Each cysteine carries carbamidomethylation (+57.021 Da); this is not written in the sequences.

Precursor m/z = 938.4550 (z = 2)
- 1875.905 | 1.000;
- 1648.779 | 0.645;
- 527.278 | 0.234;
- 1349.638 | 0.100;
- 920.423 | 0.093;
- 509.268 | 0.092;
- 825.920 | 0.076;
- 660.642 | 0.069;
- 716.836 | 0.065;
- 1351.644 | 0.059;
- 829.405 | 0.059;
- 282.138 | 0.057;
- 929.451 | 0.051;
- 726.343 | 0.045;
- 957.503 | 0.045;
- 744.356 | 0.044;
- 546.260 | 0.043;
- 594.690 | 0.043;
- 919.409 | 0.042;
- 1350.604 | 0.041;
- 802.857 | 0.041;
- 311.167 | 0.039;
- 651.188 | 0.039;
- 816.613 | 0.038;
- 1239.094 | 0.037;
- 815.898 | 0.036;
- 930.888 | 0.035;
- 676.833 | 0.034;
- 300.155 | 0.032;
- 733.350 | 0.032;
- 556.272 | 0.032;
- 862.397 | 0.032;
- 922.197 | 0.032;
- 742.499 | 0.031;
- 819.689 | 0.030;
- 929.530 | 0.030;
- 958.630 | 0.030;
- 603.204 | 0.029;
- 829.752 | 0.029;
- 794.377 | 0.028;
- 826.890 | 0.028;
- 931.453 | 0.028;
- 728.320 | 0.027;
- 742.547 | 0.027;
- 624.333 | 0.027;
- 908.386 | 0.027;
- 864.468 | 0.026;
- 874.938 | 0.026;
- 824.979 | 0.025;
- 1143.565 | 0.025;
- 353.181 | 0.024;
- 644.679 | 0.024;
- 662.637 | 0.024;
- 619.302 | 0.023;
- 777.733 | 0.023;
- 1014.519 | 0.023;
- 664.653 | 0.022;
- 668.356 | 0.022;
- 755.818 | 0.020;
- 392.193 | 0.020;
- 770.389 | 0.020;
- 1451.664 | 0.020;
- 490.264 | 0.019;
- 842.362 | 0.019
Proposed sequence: AGVPTTPGYLGEDQSVER
How sure: 90%
Chemical formula: C80H126N22O30 | Calculated monoisotopic mass: 1874.9010 Da | Matched intensity: 60% | Backbone bonds with an ion: 7 of 17 | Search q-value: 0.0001 | Source protein: Methylcrotonyl-CoA carboxylase biotin-containing subunit (CCNA_02250, A0A0H3C9X8) | Position in protein: 126-143 | Protein's organism: Caulobacter vibrioides | Measured neutral mass: 1874.895 Da
Peak labels:
- 1875.905 | 1.000 [parent];
- 1648.779 | 0.645 [y15];
- 527.278 | 0.234 [b6];
- 1349.638 | 0.100 [y12];
- 920.423 | 0.093 [?];
- 509.268 | 0.092 [b6-H2O];
- 825.920 | 0.076 [?];
- 660.642 | 0.069 [?];
- 716.836 | 0.065 [y13-H2O^2];
- 1351.644 | 0.059 [?];
- 829.405 | 0.059 [?];
- 282.138 | 0.057 [?];
- 929.451 | 0.051 [parent-H2O^2];
- 726.343 | 0.045 [?];
- 957.503 | 0.045 [b10];
- 744.356 | 0.044 [?];
- 546.260 | 0.043 [?];
- 594.690 | 0.043 [?];
- 919.409 | 0.042 [y8];
- 1350.604 | 0.041 [?];
- 802.857 | 0.041 [?];
- 311.167 | 0.039 [?];
- 651.188 | 0.039 [?];
- 816.613 | 0.038 [?];
- 1239.094 | 0.037 [?];
- 815.898 | 0.036 [y15-H2O^2];
- 930.888 | 0.035 [?];
- 676.833 | 0.034 [?];
- 300.155 | 0.032 [int PTT];
- 733.350 | 0.032 [y6];
- 556.272 | 0.032 [?];
- 862.397 | 0.032 [y7];
- 922.197 | 0.032 [?];
- 742.499 | 0.031 [?];
- 819.689 | 0.030 [?];
- 929.530 | 0.030 [?];
- 958.630 | 0.030 [?];
- 603.204 | 0.029 [?];
- 829.752 | 0.029 [?];
- 794.377 | 0.028 [?];
- 826.890 | 0.028 [?];
- 931.453 | 0.028 [?];
- 728.320 | 0.027 [?];
- 742.547 | 0.027 [?];
- 624.333 | 0.027 [b7];
- 908.386 | 0.027 [?];
- 864.468 | 0.026 [?];
- 874.938 | 0.026 [?];
- 824.979 | 0.025 [?];
- 1143.565 | 0.025 [b12];
- 353.181 | 0.024 [?];
- 644.679 | 0.024 [?];
- 662.637 | 0.024 [?];
- 619.302 | 0.023 [?];
- 777.733 | 0.023 [?];
- 1014.519 | 0.023 [b11];
- 664.653 | 0.022 [?];
- 668.356 | 0.022 [?];
- 755.818 | 0.020 [?];
- 392.193 | 0.020 [?];
- 770.389 | 0.020 [?];
- 1451.664 | 0.020 [?];
- 490.264 | 0.019 [y4];
- 842.362 | 0.019 [?]

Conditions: Sample from Caulobacter vibrioides NA1000. Sample conditions: strain: NA1000; medium: PYE. The protease here was trypsin. These spectra were measured on timsTOF Pro.